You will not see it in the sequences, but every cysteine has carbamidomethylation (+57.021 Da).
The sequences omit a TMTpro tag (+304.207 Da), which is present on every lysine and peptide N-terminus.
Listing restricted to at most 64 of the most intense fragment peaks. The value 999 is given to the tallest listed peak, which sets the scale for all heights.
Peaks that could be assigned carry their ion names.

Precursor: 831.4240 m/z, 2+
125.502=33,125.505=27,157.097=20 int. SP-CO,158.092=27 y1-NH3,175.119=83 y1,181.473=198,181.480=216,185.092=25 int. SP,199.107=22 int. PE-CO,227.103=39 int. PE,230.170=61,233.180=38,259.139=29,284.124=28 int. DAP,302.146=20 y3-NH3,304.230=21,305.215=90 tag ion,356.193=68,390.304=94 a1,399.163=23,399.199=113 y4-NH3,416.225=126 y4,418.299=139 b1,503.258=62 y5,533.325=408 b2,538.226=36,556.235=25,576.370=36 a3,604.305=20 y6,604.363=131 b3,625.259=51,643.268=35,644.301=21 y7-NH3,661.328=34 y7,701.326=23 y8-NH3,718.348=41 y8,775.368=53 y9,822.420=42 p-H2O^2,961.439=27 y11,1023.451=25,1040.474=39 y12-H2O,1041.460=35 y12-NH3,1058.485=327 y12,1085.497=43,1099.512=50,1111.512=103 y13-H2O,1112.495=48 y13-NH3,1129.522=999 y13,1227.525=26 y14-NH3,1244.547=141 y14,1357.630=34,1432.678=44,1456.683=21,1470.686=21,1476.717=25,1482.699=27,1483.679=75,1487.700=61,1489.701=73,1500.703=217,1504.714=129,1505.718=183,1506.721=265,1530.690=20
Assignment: LDAPEGGGGTSPSGR, probability 99%
Mods: only the fixed ones | Elemental formula: C62[13C]7H113N19[15N]2O26 | Monoisotopic mass: 1660.8341 Da | Mass error: -0.4 ppm | Matched intensity: 61% | Backbone bonds with an ion: 11 of 14 | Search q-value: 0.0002 | Organism: Mus musculus | Observed mass: 1660.833 Da | Residues whose order the peaks leave open: E5-G6, P12-G14

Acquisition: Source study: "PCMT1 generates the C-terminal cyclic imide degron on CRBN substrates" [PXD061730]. Species listed for the study: Homo sapiens and Mus musculus. Sample details: run type: fraction series; material: hippocampus; tmt channels: wild type and Crbn knockout mice (4 each); fraction: 10. Proteolysis: trypsin. Spectra were recorded on Orbitrap Eclipse using HCD fragmentation.